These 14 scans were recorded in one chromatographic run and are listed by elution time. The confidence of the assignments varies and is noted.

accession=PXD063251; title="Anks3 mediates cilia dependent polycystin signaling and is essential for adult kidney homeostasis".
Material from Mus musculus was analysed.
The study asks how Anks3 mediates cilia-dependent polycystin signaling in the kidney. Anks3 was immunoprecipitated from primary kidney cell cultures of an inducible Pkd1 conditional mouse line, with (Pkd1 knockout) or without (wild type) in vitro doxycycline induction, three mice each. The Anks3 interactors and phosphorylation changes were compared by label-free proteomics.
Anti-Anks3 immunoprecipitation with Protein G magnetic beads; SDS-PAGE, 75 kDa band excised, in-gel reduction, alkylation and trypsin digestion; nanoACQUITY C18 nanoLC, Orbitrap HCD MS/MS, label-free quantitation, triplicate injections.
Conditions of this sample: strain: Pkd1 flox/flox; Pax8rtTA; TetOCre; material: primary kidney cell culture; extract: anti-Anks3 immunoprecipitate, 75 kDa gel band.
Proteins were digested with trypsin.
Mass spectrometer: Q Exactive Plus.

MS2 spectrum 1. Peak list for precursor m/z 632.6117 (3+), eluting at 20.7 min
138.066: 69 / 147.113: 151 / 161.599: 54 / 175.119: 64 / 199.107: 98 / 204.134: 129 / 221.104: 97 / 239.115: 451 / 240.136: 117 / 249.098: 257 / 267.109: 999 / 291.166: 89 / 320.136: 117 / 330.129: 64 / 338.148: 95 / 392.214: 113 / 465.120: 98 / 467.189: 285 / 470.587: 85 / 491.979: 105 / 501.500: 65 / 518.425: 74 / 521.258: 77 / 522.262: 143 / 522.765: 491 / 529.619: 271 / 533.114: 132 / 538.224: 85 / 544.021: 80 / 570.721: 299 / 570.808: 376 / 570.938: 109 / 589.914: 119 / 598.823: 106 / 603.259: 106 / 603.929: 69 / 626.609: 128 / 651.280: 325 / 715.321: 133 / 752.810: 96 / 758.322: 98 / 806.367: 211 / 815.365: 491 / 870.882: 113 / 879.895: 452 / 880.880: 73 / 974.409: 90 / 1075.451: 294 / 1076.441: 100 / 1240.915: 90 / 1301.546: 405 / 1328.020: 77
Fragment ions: 267.109 (b2) | 815.365 (y15(2+)) | 879.895 (y16(2+)) | 239.115 (a2) | 1301.546 (y12) | 651.280 (y12(2+)) | 1075.451 (y10) | 467.189 (b4) | 249.098 (b2-H2O) | 806.367 (y15-H2O(2+)) | 147.113 (y1) | 715.321 (y13(2+)) | 204.134 (y2) | 626.609 (p-H2O(3+)) | 320.136 (b3-H2O) | 870.882 (y16-H2O(2+)) | 392.214 (y4) | 758.322 (y7) | 752.810 (b13(2+)) | 338.148 (b3) | 974.409 (y9) | 291.166 (y3) | 538.224 (y10(2+)) | 330.129 (EAE internal)
Potential peptides:
  HEAEKPETSENTETSGK + a sodium ion in place of a proton (+21.982 Da) (site open) [0.90]

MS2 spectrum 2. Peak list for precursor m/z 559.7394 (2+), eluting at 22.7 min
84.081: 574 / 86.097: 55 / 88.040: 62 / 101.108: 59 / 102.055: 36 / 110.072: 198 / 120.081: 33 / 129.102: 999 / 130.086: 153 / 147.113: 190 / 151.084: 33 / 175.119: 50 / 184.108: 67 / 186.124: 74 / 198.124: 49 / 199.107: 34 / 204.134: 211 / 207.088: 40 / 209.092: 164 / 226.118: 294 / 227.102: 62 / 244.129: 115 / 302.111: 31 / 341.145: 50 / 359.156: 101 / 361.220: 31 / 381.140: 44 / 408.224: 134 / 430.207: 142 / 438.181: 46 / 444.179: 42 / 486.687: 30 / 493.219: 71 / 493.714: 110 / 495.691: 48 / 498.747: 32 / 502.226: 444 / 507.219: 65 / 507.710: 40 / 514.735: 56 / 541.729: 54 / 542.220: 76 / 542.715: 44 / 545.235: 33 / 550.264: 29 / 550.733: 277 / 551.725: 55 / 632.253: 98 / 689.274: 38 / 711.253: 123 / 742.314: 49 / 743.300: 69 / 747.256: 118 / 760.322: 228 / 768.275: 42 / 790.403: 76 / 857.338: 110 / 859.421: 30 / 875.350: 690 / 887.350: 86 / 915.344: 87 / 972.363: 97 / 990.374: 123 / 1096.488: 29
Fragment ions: 129.102 (y1-H2O) | 875.350 (y8) | 84.081 (immonium K-NH3) | 502.226 (y9(2+)) | 226.118 (b2-H2O) | 550.733 (p-H2O(2+)) | 760.322 (y7) | 204.134 (y2) | 147.113 (y1) | 130.086 (y1-NH3) | 408.224 (y4) | 711.253 (b6) | 244.129 (b2) | 857.338 (y8-H2O) | 493.714 (y9-NH3(2+)) | 359.156 (b3) | 972.363 (b9) | 915.344 (b8) | 887.350 (a8) | 186.124 (y2-H2O) | 493.219 (y9-H2O(2+)) | 743.300 (y7-NH3) | 88.040 (a1) | 227.102 (b2-NH3) | 101.108 (immonium K) | 341.145 (b3-H2O) | 742.314 (y7-H2O) | 438.181 (y8(2+)) | 768.275 (b7) | 120.081 (immonium F) | 545.235 (y5) | 486.687 (b9(2+))
Potential peptides:
  DKDQSDGFGK plus a sodium ion in place of a proton (+21.982 Da), site not determined [0.90]

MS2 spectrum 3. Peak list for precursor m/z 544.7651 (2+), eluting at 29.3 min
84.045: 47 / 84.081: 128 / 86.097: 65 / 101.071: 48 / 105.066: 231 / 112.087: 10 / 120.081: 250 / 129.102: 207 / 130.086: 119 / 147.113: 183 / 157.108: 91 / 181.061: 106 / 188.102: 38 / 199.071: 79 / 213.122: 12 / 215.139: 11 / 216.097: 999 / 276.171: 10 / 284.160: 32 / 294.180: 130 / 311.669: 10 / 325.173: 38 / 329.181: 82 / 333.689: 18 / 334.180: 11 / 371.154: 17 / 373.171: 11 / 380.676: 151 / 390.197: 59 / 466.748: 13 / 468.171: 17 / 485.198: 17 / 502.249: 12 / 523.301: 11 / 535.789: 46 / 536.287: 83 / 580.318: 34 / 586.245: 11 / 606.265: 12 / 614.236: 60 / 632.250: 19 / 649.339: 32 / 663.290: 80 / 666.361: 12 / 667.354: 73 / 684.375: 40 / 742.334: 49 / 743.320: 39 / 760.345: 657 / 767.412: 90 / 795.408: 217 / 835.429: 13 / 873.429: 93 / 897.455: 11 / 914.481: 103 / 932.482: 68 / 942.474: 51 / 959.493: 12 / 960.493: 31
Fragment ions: 216.097 (b2) | 760.345 (y7) | 129.102 (y1-H2O) | 147.113 (y1) | 380.676 (y7(2+)) | 84.081 (immonium K-NH3) | 130.086 (y1-NH3) | 873.429 (y8) | 329.181 (b3) | 663.290 (y6) | 199.071 (b2-NH3) | 86.097 (immonium L/I) | 614.236 (PGSENE internal) | 390.197 (y3) | 742.334 (y7-H2O) | 101.071 (immonium Q) | 84.045 (immonium E-H2O) | 743.320 (y7-NH3) | 188.102 (a2) | 371.154 (PGSE internal) | 485.198 (PGSEN internal) | 373.171 (y3-NH3)
Potential peptides:
  SQLPGSENEK [0.99]
Mods: none; Theoretical neutral mass: 1087.5146 Da; Residues whose order the peaks leave open: S1-Q2, G5-E7, N8-E9

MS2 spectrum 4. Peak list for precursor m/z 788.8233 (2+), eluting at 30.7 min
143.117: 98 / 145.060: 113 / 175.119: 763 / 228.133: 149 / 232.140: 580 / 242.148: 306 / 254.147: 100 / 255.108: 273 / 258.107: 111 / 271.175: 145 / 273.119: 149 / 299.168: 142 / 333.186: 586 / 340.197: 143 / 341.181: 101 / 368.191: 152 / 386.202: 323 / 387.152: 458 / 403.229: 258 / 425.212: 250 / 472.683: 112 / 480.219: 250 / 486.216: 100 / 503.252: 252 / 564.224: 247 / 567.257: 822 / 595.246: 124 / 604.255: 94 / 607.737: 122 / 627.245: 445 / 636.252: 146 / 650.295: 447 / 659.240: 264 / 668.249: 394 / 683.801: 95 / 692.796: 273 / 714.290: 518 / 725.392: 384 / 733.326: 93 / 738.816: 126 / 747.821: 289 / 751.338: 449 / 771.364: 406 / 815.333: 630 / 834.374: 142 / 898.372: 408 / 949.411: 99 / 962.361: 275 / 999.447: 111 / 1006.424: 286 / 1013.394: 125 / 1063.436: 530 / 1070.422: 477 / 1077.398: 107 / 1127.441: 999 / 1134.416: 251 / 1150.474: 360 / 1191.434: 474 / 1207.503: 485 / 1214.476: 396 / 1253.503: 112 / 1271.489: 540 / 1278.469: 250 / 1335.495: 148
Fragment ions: 1127.441 (y11-CH4SO) | 175.119 (y1) | 815.333 (y7) | 333.186 (y3) | 232.140 (y2) | 1271.489 (y13-CH4SO) | 714.290 (y6) | 1070.422 (y10-CH4SO) | 1191.434 (y11) | 898.372 (y8-CH4SO) | 1214.476 (y12-CH4SO) | 668.249 (y13(2+)) | 386.202 (b5) | 242.148 (b3) | 962.361 (y8) | 659.240 (y13-H2O(2+)) | 1134.416 (y10) | 1278.469 (y12) | 425.212 (b6-H2O) | 368.191 (b5-H2O) | 228.133 (GLG internal) | 1335.495 (y13) | 636.252 (y13-CH4SO(2+)) | 271.175 (a4) | 299.168 (b4) | 1013.394 (y9-CH4SO) | 472.683 (y8-H2O(2+)) | 1077.398 (y9)
Potential peptides:
  AGLGSGGDM(+15.99)TMSM(+31.99)TGR [0.45]
  AGLGSGGDM(+15.99)TM(+31.99)SMTGR [0.35]
Localization is not certain.

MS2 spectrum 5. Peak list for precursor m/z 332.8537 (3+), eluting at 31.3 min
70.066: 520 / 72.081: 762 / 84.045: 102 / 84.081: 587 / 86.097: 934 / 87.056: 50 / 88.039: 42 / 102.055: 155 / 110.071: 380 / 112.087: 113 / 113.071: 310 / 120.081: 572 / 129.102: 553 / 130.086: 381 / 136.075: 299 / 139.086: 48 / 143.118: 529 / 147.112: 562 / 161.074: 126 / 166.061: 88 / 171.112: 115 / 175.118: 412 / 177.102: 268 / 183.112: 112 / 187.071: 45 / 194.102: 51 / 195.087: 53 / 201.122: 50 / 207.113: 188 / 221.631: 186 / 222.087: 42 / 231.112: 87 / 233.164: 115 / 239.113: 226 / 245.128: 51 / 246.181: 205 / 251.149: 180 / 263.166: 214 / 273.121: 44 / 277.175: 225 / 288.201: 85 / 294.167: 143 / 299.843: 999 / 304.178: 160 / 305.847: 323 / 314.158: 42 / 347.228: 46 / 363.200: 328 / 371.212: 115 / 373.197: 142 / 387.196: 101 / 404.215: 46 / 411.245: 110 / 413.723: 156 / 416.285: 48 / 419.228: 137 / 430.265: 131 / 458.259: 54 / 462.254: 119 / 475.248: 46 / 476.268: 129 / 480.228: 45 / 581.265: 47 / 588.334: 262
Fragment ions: 86.097 (immonium L/I) | 72.081 (immonium V) | 84.081 (immonium K-NH3) | 147.112 (y1) | 129.102 (y1-H2O) | 143.118 (a2) | 130.086 (y1-NH3) | 110.071 (immonium H) | 363.200 (y6(2+)) | 588.334 (y5) | 246.181 (y2) | 413.723 (y7(2+)) | 171.112 (b2) | 87.056 (immonium N) | 475.248 (y4)
Potential peptides:
  AVTHLNN(+0.98)VK [0.60]
  AVTHLN(+0.98)NVK [0.40]
Localization is not certain.

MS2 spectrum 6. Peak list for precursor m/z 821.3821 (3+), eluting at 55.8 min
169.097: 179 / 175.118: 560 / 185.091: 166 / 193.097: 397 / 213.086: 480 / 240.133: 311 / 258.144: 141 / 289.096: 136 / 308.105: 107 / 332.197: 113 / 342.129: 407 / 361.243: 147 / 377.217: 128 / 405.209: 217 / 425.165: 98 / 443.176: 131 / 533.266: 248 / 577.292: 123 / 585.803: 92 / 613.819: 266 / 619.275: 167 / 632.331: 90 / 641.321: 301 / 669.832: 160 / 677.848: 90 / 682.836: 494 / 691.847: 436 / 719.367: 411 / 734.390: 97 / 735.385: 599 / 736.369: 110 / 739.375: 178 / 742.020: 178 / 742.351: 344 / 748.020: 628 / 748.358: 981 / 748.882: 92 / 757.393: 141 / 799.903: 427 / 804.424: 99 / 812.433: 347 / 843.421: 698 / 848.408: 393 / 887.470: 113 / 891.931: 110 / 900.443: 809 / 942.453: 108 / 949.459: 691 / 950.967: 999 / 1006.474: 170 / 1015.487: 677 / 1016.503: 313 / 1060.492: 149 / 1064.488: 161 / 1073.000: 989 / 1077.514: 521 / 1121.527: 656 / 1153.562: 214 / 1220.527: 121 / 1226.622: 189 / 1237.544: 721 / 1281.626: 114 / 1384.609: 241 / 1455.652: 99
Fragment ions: 950.967 (y16(2+)) | 1073.000 (y18(2+)) | 748.358 (y19(3+)+i) | 900.443 (y15(2+)) | 843.421 (y14(2+)) | 1015.487 (y17(2+)) | 1121.527 (y19(2+)) | 748.020 (y19(3+)) | 735.385 (y12(2+)) | 175.118 (y1) | 799.903 (y13(2+)) | 342.129 (PDE internal) | 193.097 (a2) | 613.819 (y10(2+)) | 1226.622 (y10) | 1006.474 (y17-H2O(2+)) | 1064.488 (y18-NH3(2+)) | 443.176 (PDET internal) | 891.931 (y15-NH3(2+)) | 942.453 (y16-NH3(2+))
Potential peptides:
  GYPDETNSESRPPQQSC(+71.04)VLQR [0.65]

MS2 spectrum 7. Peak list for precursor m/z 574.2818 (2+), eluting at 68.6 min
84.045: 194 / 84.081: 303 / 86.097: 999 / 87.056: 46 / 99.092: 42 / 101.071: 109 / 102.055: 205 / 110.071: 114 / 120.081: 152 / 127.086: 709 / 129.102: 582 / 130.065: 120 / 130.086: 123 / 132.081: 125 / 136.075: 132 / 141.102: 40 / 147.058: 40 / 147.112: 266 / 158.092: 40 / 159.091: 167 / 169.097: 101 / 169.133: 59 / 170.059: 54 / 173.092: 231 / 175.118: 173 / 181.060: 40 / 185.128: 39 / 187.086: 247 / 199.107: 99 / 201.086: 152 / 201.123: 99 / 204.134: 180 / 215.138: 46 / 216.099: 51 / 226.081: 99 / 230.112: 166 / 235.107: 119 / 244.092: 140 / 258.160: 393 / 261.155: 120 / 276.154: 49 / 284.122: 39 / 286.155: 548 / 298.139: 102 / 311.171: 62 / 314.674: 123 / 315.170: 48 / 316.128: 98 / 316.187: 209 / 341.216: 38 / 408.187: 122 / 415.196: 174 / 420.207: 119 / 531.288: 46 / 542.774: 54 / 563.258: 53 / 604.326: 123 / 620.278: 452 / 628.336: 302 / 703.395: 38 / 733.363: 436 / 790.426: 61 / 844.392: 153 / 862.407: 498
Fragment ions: 86.097 (immonium L/I) | 129.102 (y1-H2O) | 286.155 (b2) | 862.407 (y8) | 620.278 (y6) | 733.363 (y7) | 258.160 (a2) | 84.081 (immonium K-NH3) | 147.112 (y1) | 102.055 (immonium E) | 84.045 (immonium E-H2O) | 415.196 (b3) | 159.091 (immonium W) | 844.392 (y8-H2O) | 130.086 (y1-NH3) | 261.155 (y2) | 316.128 (WE internal) | 563.258 (y5) | 87.056 (immonium N)
Potential peptides:
  VWELGGC(+71.04)ANK [0.70]

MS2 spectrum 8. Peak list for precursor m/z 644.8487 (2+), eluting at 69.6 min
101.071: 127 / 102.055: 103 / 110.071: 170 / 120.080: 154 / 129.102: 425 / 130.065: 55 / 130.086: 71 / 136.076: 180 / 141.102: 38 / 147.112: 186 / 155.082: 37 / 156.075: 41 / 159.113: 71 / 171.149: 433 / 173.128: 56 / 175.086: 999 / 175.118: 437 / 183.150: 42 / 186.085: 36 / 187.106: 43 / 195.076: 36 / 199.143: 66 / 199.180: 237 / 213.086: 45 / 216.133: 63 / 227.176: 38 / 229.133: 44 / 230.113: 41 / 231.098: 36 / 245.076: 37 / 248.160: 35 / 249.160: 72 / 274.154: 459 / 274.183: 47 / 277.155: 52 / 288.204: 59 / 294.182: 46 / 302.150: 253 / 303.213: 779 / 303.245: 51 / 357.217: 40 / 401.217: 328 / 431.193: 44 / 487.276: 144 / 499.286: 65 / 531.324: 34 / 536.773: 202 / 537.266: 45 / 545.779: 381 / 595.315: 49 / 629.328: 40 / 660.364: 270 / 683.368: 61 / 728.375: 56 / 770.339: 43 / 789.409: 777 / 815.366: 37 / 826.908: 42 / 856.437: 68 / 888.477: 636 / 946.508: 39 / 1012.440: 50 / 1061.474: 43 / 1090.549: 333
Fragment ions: 303.213 (y2) | 789.409 (y6) | 888.477 (y7) | 274.154 (VW(+15.99)-CO internal) | 175.118 (y1) | 171.149 (a2) | 545.779 (y8(2+)) | 1090.549 (y8) | 401.217 (b3) | 660.364 (y5) | 302.150 (VW(+15.99) internal) | 536.773 (y8-H2O(2+)) | 102.055 (immonium E) | 199.143 (b2) | 595.315 (y9(2+)) | 537.266 (y8-NH3(2+)) | 431.193 (W(+15.99)VE internal) | 629.328 (b5) | 531.324 (y4)
Potential peptides:
  VVW(+15.99)VEEIDKR [0.45]
  VVW(+15.99)VEELDKR [0.45]
The I/L forms fit the peaks equally well.

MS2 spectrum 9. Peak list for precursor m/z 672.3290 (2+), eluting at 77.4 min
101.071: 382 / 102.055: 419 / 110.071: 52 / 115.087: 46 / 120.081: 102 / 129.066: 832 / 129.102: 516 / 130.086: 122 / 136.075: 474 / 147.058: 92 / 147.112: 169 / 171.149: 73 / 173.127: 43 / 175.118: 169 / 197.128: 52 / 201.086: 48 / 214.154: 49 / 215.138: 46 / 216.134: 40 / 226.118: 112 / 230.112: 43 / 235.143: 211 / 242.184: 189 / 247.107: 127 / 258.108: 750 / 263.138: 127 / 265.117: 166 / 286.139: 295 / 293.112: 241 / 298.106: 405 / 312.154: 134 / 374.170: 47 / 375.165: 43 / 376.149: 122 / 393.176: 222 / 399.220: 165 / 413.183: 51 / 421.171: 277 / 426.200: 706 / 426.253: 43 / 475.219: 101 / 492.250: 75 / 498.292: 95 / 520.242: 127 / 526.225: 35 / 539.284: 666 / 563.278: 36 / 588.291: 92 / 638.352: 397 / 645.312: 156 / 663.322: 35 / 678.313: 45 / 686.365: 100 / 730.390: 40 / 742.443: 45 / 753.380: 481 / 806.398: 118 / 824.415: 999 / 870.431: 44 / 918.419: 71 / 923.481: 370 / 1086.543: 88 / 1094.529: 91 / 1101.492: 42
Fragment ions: 824.415 (y7) | 129.066 (b2) | 258.108 (b3) | 426.200 (y3) | 539.284 (y4) | 129.102 (y1-H2O) | 753.380 (y6) | 136.075 (immonium Y) | 102.055 (immonium E) | 298.106 (y2) | 638.352 (y5) | 101.071 (a2) | 923.481 (y8) | 286.139 (VAD internal) | 421.171 (b4) | 293.112 (EY internal) | 393.176 (a4) | 235.143 (YV-CO internal) | 242.184 (LK internal) | 147.112 (y1) | 265.117 (EY-CO internal) | 399.220 (ADVL internal) | 520.242 (b5) | 263.138 (YV internal) | 130.086 (y1-NH3) | 806.398 (y7-H2O) | 1086.543 (y9) | 492.250 (VLKC(+47.98) internal) | 201.086 (AE internal) | 230.112 (a3) | 663.322 (p-H2O(2+))
Potential peptides:
  GAEYVADVLKC(+47.98)K [0.90]
Mods: trioxidation on C11; Theoretical neutral mass: 1342.6439 Da; Residues whose order the peaks leave open: G1-A2

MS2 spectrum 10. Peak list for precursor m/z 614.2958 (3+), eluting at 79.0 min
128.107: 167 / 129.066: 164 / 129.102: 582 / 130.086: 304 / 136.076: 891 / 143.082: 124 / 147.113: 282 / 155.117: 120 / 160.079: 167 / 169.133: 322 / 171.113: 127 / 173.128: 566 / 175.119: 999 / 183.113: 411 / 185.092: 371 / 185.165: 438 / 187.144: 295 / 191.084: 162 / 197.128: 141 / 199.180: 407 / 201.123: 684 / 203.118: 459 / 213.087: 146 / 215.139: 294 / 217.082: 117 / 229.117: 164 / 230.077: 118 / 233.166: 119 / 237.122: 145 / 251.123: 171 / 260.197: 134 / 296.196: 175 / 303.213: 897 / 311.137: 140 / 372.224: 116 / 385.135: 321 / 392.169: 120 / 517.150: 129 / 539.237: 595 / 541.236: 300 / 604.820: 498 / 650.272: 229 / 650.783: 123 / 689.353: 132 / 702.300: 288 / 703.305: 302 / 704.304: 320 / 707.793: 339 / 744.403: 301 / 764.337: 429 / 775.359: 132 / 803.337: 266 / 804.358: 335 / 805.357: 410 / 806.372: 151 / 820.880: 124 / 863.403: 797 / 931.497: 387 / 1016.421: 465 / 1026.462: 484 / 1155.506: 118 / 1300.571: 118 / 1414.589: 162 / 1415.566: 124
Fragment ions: 175.119 (y1) | 303.213 (y2) | 136.076 (immonium Y) | 863.403 (y7) | 201.123 (b2) | 173.128 (a2) | 1026.462 (y8) | 764.337 (y13(2+)) | 183.113 (b2-H2O) | 707.793 (y12(2+)) | 296.196 (b3-H2O) | 1414.589 (y12) | 806.372 (y6) | 820.880 (y14(2+)) | 1155.506 (y9)
Potential peptides:
  VTLLDGSEYGC(+71.04)DVDKR [0.70]

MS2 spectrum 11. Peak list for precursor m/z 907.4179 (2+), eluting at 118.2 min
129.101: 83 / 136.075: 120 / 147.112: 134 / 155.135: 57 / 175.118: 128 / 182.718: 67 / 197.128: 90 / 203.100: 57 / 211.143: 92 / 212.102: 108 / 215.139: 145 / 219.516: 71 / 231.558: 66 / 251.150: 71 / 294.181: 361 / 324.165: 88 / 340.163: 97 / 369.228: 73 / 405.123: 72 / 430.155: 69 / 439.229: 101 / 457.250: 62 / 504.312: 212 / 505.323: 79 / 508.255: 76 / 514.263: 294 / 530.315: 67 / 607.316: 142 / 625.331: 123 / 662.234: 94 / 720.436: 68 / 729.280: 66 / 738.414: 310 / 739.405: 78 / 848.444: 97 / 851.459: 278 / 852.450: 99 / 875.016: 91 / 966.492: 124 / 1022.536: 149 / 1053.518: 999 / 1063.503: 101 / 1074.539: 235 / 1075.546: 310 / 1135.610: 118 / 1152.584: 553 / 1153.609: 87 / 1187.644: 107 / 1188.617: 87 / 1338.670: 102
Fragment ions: 1053.518 (y9) | 1152.584 (y10) | 851.459 (y7) | 175.118 (y1) | 966.492 (y8) | 136.075 (immonium Y) | 1338.670 (y11) | 662.234 (b6) | 405.123 (b4)
Potential peptides:
  SSDDAWVSN(+0.98)GTYLELR [0.90]
Mods: deamidation on N9; Theoretical neutral mass: 1812.8166 Da; Residues whose order the peaks leave open: S1-D4, G10-L15

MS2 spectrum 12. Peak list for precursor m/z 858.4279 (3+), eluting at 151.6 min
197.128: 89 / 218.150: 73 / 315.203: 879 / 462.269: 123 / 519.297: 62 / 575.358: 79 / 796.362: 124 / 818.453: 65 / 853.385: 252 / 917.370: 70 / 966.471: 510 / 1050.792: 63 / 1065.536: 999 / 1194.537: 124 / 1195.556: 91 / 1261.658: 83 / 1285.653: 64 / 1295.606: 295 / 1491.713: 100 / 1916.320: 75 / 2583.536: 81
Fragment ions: no assignments
Potential peptides: not identified

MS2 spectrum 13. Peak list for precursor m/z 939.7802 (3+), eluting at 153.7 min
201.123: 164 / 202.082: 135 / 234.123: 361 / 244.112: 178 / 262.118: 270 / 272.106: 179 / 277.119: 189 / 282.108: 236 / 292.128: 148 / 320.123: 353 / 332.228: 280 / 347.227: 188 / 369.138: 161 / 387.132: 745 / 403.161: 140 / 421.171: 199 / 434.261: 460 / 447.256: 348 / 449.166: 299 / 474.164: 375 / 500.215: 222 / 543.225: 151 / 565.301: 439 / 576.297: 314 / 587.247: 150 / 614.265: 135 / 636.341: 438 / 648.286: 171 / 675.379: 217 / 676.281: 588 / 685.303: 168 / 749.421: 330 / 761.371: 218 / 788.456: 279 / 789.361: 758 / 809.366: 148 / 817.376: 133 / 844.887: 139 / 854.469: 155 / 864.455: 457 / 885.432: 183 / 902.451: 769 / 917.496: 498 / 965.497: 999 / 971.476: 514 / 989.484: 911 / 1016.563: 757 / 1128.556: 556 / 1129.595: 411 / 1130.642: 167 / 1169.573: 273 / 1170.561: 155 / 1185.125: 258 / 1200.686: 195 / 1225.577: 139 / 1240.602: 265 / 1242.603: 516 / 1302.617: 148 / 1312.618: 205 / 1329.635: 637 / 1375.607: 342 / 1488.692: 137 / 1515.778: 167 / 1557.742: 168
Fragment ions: 965.497 (y9) | 989.484 (b8) | 902.451 (b7) | 789.361 (b6) | 387.132 (PC(+71.04)D internal) | 1329.635 (y12) | 676.281 (b5) | 1128.556 (y10) | 1242.603 (y11) | 971.476 (b8-H2O) | 434.261 (y4) | 864.455 (y8) | 565.301 (y5) | 636.341 (y6) | 474.164 (SPC(+71.04)D internal) | 234.123 (a2) | 1375.607 (b11) | 749.421 (y7) | 262.118 (b2) | 500.215 (PC(+71.04)DL internal) | 761.371 (a6) | 1312.618 (y12-NH3) | 347.227 (y3) | 885.432 (b7-NH3) | 272.106 (PC(+71.04) internal) | 244.112 (PC(+71.04)-CO internal) | 648.286 (a5) | 1557.742 (y14) | 201.123 (LS internal) | 587.247 (PC(+71.04)DLS internal) | 403.161 (C(+71.04)DL internal) | 1225.577 (y11-NH3) | 1488.692 (b12) | 202.082 (SN internal)
Potential peptides:
  NFNYHILSPC(+71.04)DLSNYTDLAMSTVK [0.75]

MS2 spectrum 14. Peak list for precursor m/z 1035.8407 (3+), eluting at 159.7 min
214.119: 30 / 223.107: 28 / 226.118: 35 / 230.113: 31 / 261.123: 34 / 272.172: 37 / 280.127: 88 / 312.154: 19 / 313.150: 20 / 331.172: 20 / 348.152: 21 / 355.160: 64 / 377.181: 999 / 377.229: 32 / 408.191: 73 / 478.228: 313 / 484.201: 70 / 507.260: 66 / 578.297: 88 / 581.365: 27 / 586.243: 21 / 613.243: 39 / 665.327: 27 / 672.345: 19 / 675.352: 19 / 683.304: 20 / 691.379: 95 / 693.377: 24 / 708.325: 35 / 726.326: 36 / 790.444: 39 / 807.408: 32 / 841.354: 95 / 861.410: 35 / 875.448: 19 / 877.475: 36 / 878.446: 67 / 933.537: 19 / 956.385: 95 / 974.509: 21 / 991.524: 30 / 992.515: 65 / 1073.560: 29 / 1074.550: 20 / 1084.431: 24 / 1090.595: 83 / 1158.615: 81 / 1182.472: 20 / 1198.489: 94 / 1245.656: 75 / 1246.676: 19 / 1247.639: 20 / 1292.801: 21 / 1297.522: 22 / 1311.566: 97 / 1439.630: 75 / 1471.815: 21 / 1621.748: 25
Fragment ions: 377.181 (y4) | 478.228 (y5) | 691.379 (PYFVAL internal) | 280.127 (y3) | 578.297 (PYFVA internal) | 1090.595 (b10) | 408.191 (PYF internal) | 484.201 (PQEE internal) | 878.446 (b8) | 507.260 (PYFV internal) | 355.160 (PQE internal) | 613.243 (PQEEE internal) | 726.326 (PQEEEL internal) | 861.410 (b8-NH3) | 226.118 (PQ internal) | 708.325 (b6) | 261.123 (PY internal) | 807.408 (b7) | 991.524 (b9) | 214.119 (b2) | 1073.560 (b10-NH3) | 223.107 (y2) | 974.509 (b9-NH3) | 348.152 (SPY internal) | 313.150 (TPGG internal)
Potential peptides:
  NVSPYFVALVPQEEELDDQNIQVTPGGF [0.90]
Mods: none; Theoretical neutral mass: 3104.4979 Da; Residues whose order the peaks leave open: N1-V2, S3-F6, P11-V23, G27-F28